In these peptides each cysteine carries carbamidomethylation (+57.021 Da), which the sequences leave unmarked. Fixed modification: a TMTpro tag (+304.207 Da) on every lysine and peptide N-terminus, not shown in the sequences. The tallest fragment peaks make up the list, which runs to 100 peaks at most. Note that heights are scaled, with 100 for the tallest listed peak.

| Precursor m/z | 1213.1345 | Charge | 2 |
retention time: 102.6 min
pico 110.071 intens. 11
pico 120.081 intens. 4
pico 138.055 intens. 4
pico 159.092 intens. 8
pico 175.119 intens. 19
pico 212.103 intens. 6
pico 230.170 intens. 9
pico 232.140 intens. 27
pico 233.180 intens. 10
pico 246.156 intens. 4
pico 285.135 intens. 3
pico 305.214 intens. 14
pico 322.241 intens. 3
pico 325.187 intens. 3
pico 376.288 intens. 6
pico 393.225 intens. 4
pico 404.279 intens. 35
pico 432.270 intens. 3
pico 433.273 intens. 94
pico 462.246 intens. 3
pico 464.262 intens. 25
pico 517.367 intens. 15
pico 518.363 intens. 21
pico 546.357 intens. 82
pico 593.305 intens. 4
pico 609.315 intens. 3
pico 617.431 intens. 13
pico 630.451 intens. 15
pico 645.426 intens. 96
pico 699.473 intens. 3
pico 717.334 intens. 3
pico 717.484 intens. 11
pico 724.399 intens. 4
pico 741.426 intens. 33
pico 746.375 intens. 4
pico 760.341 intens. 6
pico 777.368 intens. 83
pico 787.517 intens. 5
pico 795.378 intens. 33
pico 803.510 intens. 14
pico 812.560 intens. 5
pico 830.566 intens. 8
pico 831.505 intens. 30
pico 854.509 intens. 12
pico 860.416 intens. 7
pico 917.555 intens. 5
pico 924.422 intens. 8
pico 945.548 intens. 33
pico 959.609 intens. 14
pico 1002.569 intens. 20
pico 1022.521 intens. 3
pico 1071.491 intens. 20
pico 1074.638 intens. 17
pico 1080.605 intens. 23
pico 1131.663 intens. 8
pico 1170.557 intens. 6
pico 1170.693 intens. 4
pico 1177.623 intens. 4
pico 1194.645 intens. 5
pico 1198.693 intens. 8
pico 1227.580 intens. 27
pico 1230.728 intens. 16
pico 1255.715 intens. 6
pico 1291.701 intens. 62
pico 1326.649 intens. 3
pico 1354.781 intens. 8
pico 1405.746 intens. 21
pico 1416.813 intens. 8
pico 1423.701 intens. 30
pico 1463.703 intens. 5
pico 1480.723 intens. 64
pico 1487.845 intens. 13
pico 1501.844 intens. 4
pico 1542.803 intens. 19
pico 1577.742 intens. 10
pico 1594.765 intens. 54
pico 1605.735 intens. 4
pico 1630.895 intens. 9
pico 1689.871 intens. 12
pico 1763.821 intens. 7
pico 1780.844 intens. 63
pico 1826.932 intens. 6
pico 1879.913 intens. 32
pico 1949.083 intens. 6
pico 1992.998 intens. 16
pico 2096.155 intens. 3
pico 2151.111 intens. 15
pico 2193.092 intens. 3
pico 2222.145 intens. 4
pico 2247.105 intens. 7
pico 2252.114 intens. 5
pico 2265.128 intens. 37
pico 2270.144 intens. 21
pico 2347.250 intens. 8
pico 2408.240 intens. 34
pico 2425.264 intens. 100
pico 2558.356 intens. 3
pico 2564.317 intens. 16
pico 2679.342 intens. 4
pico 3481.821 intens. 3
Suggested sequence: QIVWNGPVGVFEW[+15.9949]EAFAR
Posterior probability: 0.90
Modified residues: oxidation on W13
Theoretical neutral mass: 2424.2551 Da
Intensity explained: 62%
Bonds covered: 17 of 17
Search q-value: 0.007
Protein: Phosphoglycerate kinase 1 (Pgk1, P16617)
Location: 333-350
Organism: Rattus norvegicus
Order not shown by the fragments: none
What each peak is:
mz,ion
2425.264,p
645.426,b3
433.273,b1
777.368,y6-18
546.357,b2
1480.723,y13
1780.844,y15
1594.765,y14
945.548,b5
795.378,y6
1879.913,y16
831.505,b4
1423.701,y12
1227.580,y10
464.262,y4
518.363,a2
1002.569,b6
1071.491,y8
175.119,y1
1992.998,y17
305.214,cleaved tag
803.510,a4
617.431,a3
1577.742,y14-17
1630.895,b12
159.092,imm(W)
1354.781,b10
924.422,y7
1198.693,b8
1763.821,y15-17
1170.557,y9
1255.715,b9
1463.703,y13-17
917.555,a5
393.225,y3
246.156,y2
1170.693,a8
593.305,y5
1501.844,b11
120.081,imm(F)
1326.649,y11

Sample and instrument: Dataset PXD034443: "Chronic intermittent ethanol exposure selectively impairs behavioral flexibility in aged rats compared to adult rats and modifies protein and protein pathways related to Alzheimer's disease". Sample origin: Rattus norvegicus. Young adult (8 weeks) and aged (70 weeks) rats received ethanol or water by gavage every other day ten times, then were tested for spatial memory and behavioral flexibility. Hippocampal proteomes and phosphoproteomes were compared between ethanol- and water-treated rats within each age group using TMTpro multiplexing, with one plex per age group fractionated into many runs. Sample conditions: material: hippocampus; time: young adult (8 weeks old at start); tmt mix: ethanol gavage and water gavage rats; fraction: 9. The peptides come from proteins digested with trypsin. Measurements were performed with Q Exactive HF as the instrument.